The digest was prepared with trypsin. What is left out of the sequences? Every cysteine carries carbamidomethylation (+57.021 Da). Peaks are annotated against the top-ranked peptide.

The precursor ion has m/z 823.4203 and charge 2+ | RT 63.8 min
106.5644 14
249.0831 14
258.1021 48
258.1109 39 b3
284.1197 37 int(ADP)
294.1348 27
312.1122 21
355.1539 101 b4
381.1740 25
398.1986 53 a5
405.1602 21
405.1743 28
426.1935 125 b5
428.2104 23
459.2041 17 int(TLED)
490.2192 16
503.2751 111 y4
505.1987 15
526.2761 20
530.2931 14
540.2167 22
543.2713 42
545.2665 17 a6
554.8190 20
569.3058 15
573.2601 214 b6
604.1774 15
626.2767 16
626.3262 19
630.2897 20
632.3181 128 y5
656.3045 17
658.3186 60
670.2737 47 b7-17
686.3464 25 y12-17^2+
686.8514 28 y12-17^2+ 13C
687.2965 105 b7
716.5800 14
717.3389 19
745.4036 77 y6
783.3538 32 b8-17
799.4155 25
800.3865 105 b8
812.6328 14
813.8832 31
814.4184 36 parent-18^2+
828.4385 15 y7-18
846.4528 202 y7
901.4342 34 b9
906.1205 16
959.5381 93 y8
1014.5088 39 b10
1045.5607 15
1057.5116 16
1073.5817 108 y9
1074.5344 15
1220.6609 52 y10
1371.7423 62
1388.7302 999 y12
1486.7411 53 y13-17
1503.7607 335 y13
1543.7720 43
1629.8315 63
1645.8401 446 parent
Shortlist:
  AADPAFNLTLEDLQK, probability 99%
Modified residues: none; Calculated mass: 1644.8359 Da; Bond coverage: 10 of 14; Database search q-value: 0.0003; Cleavage: one end was not made by the enzyme